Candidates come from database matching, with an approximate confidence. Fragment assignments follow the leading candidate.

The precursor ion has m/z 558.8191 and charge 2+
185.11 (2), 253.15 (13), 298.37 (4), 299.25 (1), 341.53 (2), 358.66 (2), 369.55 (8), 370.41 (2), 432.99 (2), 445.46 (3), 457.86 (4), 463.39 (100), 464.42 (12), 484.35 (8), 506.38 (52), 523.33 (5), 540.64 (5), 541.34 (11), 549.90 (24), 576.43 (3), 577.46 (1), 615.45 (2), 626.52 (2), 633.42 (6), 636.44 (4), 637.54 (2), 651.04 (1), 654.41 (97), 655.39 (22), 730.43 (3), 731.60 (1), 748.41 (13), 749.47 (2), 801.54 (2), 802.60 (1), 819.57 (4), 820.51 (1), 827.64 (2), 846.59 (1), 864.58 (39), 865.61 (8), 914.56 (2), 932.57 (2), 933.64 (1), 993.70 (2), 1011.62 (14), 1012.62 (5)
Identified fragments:
185.11  b2
253.15  y2
298.37  b3
463.39  y4
464.42  y4+i
484.35  b5
523.33  b6-18
541.34  b6
549.90  precursor-18(2+)
576.43  y5
577.46  y5+i
615.45  y6-18
633.42  y6
636.44  b7-18
637.54  b7-18+i
654.41  b7
655.39  b7+i
730.43  y7-18
731.60  y7-18+i
748.41  y7
749.47  y7+i
801.54  y8-18
802.60  y8-18+i
819.57  y8
820.51  y8+i
846.59  b9-18
864.58  b9
865.61  b9+i
914.56  y9-18
1011.62  b10
1012.62  b10+i
Plausible peptides: {"ALLADGLPIFS": 0.99}
Modified residues: none; Mass error: +0.9 ppm; Backbone bonds with an ion: 8 of 10; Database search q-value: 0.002; Protein: ABC transporter (sll0759, Q55619); Protein positions: 293-303; Specificity: one end was not made by the enzyme

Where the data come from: Origin (species): Synechocystis sp. PCC 6803. Enzyme used for proteolysis: trypsin. Instrument: LTQ Orbitrap Velos. Fragment tolerance: 0.5 m/z.